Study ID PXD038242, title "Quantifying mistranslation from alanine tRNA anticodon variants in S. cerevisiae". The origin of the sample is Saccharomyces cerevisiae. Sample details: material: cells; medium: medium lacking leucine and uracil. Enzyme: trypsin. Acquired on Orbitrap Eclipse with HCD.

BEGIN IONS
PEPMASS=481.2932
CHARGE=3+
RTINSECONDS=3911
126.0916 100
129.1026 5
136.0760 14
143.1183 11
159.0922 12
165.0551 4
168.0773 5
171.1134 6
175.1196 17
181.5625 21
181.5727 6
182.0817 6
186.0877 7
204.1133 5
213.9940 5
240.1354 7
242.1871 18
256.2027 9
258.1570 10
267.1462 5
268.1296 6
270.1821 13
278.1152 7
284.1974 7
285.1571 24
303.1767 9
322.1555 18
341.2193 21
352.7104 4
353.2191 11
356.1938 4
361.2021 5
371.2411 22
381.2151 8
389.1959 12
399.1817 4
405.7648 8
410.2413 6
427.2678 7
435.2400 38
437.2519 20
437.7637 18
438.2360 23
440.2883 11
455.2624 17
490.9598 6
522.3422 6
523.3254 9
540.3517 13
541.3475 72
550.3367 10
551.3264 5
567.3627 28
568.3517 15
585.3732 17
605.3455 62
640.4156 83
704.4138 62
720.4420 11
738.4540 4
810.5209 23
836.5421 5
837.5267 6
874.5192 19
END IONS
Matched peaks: y1 +R (175.1196); y2 +M[Oxidation] (322.1555); y3 +I (435.2400); y4 +K[Acetyl] (605.3455); y4(2+) (303.1767); y5 +V (704.4138); y5(2+) (352.7104); y6 +K[Acetyl] (874.5192); y6(2+) (437.7637); b2 +QG (186.0877); b3 +V (285.1571); b5 +LG (455.2624); b6 +I (568.3517); b7 +K[Acetyl] (738.4540); b8 +V (837.5267); y2-CH4SO (258.1570); y3-CH4SO (371.2411); y4-CH4SO (541.3475); y5-CH4SO (640.4156); y6-CH4SO (810.5209); y6-CH4SO(2+) (405.7648); b2-H2O (168.0773); b3-H2O (267.1462); b3-NH3 (268.1296); b4-NH3 (381.2151); b5-H2O (437.2519); b5-NH3 (438.2360); b6-H2O (550.3367); b6-NH3 (551.3264); b7-H2O (720.4420); a5 (427.2678); a6 (540.3517); GVL internal (270.1821); LGI internal (284.1974); GIK[Acetyl] internal (341.2193); K[Acetyl]VK[Acetyl] internal (440.2883); immonium K(ac)-NH3 (126.0916); immonium K(ac) (143.1183)
Putative IDs:
- QGVLGIK[Acetyl]VK[Acetyl]IM[Oxidation]R: 0.90
PTMs: acetylation on K7, acetylation on K9 and oxidation on M11
Backbone bonds with an ion: 9 of 11
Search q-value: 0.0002
Source protein: Small ribosomal subunit protein uS3 (RPS3, P05750)
Location: 179-190
Observed mass: 1440.858 Da
Residues the ladder does not order: Q1-G2, L4-G5